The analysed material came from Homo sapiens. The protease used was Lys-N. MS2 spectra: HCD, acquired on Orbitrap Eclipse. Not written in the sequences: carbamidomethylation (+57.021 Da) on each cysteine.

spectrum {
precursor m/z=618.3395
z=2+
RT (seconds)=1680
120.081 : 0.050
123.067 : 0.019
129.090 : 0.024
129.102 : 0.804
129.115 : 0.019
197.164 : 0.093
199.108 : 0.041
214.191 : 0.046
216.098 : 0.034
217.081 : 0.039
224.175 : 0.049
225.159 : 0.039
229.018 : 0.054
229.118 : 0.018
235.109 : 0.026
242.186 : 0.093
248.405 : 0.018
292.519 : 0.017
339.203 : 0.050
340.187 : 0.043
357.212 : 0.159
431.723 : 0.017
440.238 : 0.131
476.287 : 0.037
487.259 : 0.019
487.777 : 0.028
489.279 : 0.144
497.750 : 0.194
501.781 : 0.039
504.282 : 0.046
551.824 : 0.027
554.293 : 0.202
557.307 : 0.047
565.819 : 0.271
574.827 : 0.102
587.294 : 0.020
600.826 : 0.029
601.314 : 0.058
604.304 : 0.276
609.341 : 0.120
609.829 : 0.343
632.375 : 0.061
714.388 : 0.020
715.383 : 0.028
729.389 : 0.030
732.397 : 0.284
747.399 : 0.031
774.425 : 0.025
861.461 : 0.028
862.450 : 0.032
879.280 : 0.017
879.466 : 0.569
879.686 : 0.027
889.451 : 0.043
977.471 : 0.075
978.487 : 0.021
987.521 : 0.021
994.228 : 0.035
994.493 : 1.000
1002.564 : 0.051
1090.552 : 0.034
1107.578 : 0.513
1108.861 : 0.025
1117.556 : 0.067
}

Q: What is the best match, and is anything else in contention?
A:
1. KLDFKDRVQS - 0.99

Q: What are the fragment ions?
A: Imm-F (120.081), Imm-R (129.115), a2 (214.191), y2-18 (216.098), y2-17 (217.081), b2-18 (224.175), b2-17 (225.159), int LD (229.118), b2 (242.186), b3-18 (339.203), b3-17 (340.187), b3 (357.212), y7-17^2 (431.723), y7^2 (440.238), a4 (476.287), b4-17 (487.259), y4 (489.279), y8^2 (497.750), b4 (504.282), y9^2 (554.293), b9-17^2 (557.307), b9^2 (565.819), y5 (604.304), precursor-18^2 (609.341), precursor-17^2 (609.829), b5 (632.375), y6-18 (714.388), b6-18 (729.389), y6 (732.397), b6 (747.399), y7-18 (861.461), y7 (879.466), y8-17 (977.471), y8 (994.493), b8 (1002.564), y9-17 (1090.552), y9 (1107.578)